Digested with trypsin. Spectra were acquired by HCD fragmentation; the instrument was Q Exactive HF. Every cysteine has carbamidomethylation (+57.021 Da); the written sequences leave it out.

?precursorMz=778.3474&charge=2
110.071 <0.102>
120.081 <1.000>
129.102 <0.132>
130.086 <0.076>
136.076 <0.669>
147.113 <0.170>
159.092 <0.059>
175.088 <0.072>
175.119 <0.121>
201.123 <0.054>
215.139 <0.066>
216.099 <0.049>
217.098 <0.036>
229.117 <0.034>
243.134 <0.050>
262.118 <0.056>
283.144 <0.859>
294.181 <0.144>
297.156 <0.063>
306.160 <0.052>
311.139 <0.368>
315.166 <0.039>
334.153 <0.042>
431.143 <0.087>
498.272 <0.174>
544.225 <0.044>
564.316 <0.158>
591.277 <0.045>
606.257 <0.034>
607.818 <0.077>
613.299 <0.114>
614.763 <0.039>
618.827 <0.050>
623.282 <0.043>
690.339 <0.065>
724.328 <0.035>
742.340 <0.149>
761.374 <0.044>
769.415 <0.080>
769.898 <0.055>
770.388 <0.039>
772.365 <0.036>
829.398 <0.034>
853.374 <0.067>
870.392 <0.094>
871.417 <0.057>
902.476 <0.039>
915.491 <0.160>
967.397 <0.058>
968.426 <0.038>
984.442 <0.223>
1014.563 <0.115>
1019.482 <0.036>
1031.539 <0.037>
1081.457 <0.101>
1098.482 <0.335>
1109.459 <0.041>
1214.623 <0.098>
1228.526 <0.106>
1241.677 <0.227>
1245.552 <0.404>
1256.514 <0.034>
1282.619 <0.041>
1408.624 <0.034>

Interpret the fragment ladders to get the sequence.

The uncharged mass of the precursor at m/z 778.3474 (2+) is 1554.680 Da.

y ladder from the C-terminus, baseline water + proton = 19.018:
y1 147.113: +128.095 = K
y2 294.181: +147.068 = F
y4 498.272: +204.091 = a gap that may be F + G (this step gives no order)
y5 613.299: +115.027 = D
y6 742.340: +129.041 = E
y7 870.392: +128.052 = Q
y8 984.442: +114.050 = N
y9 1098.482: +114.040 = N
y10 1245.552: +147.070 = F
y11 1408.624: +163.072 = Y
End of the y ladder to MH+: 147.06 = F

Combined: FYFNNQED[204.091]FK. These steps give only the mass of each gap.

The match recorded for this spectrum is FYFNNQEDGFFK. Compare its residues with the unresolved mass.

GF accounts for the 204.091 gap (calc. 204.090).
Calculated mass 1554.678 Da; observed 1554.680 Da.

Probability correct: 99%
Annotation: 120.081 immonium F, 129.102 y1-H2O, 130.086 y1-NH3, 136.076 immonium Y, 147.113 y1, 262.118 internal FN, 283.144 a2, 294.181 y2, 311.139 b2, 498.272 y4, 613.299 y5, 614.763 y10-NH3++, 623.282 y10++, 724.328 y6-H2O, 742.340 y6, 853.374 y7-NH3, 870.392 y7, 984.442 y8, 1081.457 y9-NH3, 1098.482 y9, 1228.526 y10-NH3, 1245.552 y10, 1408.624 y11